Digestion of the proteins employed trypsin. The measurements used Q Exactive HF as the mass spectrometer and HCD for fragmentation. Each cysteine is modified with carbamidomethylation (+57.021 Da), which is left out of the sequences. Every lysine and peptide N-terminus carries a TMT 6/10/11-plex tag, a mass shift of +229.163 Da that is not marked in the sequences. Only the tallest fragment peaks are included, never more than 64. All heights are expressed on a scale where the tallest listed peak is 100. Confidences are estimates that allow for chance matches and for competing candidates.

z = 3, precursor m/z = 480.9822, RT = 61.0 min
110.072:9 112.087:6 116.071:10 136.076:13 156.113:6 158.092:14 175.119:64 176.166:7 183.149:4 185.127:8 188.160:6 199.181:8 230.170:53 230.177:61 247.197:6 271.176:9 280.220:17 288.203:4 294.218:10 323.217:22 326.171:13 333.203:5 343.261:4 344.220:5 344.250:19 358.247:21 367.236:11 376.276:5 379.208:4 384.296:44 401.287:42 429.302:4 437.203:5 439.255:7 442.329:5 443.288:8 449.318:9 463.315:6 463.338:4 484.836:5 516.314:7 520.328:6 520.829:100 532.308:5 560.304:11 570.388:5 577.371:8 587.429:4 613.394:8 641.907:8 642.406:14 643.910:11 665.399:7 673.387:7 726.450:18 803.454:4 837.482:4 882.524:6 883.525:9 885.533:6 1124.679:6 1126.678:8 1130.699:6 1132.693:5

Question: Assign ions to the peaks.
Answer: {"112.087": "immonium R-NH3", "158.092": "y1-NH3", "175.119": "y1", "230.170": "cleaved tag", "271.176": "y2-NH3", "288.203": "y2", "294.218": "b1++", "326.171": "PLD internal", "358.247": "b2++", "401.287": "y3", "439.255": "PLDL internal", "463.315": "b4++", "516.314": "y4", "520.829": "b5++", "577.371": "b6++", "587.429": "b1", "726.450": "y6", "837.482": "y7-NH3"}

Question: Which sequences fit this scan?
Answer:
1) KQPLDLIR: very high, 99%

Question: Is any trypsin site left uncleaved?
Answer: It contains 1, located after K1.